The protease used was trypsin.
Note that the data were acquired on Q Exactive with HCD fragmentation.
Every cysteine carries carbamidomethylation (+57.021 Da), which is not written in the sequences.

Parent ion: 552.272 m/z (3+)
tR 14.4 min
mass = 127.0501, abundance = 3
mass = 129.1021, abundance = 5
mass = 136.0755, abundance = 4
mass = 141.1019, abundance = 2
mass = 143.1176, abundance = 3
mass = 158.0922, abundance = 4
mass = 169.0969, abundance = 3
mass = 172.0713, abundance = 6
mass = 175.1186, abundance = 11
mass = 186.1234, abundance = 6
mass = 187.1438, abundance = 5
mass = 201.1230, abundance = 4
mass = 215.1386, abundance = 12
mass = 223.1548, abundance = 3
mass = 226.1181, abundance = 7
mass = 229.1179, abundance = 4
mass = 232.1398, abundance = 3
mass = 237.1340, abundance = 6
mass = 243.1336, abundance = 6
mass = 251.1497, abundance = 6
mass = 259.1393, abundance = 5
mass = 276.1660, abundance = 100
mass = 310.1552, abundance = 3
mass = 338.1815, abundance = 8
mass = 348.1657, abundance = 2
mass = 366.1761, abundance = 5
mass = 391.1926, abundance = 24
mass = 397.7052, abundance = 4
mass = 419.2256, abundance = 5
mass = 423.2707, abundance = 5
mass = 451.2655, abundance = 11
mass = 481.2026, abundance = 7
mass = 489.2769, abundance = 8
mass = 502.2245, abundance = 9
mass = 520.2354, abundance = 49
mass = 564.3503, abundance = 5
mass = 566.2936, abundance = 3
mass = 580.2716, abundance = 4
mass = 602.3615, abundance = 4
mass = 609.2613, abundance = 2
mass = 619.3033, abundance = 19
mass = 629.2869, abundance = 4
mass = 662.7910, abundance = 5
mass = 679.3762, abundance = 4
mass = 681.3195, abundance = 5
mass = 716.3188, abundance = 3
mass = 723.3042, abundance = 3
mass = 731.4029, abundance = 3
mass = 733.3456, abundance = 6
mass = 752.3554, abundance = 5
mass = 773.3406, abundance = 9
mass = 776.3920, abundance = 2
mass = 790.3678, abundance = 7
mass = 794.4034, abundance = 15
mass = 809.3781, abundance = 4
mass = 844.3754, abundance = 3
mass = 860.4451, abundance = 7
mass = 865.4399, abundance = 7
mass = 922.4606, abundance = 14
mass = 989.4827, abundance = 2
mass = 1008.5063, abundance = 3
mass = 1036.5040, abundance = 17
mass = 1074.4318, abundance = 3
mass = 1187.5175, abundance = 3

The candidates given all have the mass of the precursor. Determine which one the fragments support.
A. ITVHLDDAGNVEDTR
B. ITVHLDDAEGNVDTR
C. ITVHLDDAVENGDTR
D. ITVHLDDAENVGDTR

Choice A, ITVHLDDAGNVEDTR.

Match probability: 0.99
Identified fragments:
| m/z | ion |
|---|---|
| 276.1660 | y2 |
| 520.2354 | y4 |
| 391.1926 | y3 |
| 619.3033 | y5 |
| 1036.5040 | b10 |
| 794.4034 | b7 |
| 922.4606 | b9 |
| 215.1386 | b2 |
| 451.2655 | b4 |
| 175.1186 | y1 |
| 773.3406 | y7-NH3 |
| 502.2245 | y4-H2O |
| 338.1815 | internal-TVH |
| 865.4399 | b8 |
| 481.2026 | internal-HLDD |
| 790.3678 | y7 |
| 172.0713 | internal-GN |
| 733.3456 | y6 |
| 251.1497 | internal-HL |
| 237.1340 | internal-VH |
| 564.3503 | b5 |
| 187.1438 | a2 |
| 681.3195 | b13-H2O++ |
| 366.1761 | internal-HLD |
| 259.1393 | y2-NH3 |
| 662.7910 | y12-NH3++ |
| 423.2707 | a4 |
| 397.7052 | b7++ |
| 679.3762 | b6 |
| 201.1230 | internal-TV |
| 158.0922 | y1-NH3 |
| 229.1179 | internal-LD |
| 1187.5175 | y11-NH3 |
| 223.1548 | internal-HL-CO |
| 716.3188 | y6-NH3 |
| 1074.4318 | y10-NH3 |
| 1008.5063 | a10 |
| 310.1552 | y5++ |
| 844.3754 | y8-NH3 |
| 776.3920 | b7-H2O |